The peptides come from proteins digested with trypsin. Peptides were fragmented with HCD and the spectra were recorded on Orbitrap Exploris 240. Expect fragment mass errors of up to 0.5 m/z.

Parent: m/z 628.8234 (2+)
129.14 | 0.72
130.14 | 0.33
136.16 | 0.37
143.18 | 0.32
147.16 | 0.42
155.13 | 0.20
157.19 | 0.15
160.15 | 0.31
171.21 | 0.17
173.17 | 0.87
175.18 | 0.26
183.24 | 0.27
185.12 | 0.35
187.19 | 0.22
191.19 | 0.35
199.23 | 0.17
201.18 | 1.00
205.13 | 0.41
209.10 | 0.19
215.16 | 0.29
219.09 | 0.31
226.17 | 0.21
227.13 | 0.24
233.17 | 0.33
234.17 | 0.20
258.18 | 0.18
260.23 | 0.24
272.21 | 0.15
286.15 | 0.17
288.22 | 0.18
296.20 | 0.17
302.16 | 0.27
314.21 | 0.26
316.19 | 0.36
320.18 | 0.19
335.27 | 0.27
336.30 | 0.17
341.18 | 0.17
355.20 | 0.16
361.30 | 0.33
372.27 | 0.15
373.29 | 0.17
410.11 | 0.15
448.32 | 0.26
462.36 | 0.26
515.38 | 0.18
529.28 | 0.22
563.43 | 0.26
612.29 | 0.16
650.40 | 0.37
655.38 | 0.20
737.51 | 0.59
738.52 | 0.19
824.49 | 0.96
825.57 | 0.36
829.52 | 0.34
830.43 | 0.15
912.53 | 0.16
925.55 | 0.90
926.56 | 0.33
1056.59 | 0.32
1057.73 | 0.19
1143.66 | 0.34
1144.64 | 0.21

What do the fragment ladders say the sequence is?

The precursor, m/z 628.8234 with charge state 2+, has neutral mass 1255.632 Da.

For the y series, read from the C-terminus and start from water plus a proton (19.018):
y1 147.16: +128.14 = K/Q
y2 260.23: +113.07 = L/I
y3 361.30: +101.07 = T
y4 462.36: +101.06 = T
y5 563.43: +101.07 = T
y6 650.40: +86.97 = S
y7 737.51: +87.11 = S
y8 824.49: +86.98 = S
y9 925.55: +101.06 = T
y10 1056.59: +131.04 = M
y11 1143.66: +87.07 = S
Interval from the last y ion to the full peptide (MH+): 112.98 = L/I

Matched to LSMTSSSTTTIK, 1255.633 Da calc. These steps cannot tell L from I or K from Q.

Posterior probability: 99%
Peak labels: b(2) 201.18; y(8) 824.49; y(9) 925.55; a(2) 173.17; y(1)-H2O 129.14; y(7) 737.51; y(1) 147.16; y(6) 650.40; y(8) isotope 825.57; y(11) 1143.66; y(3) 361.30; y(9) isotope 926.56; y(10) 1056.59; b(2)-H2O 183.24; y(4) 462.36; b(3)-H2O 314.21; y(5) 563.43; y(2) 260.23; y(11) isotope 1144.64; y(10) isotope 1057.73; y(7) isotope 738.52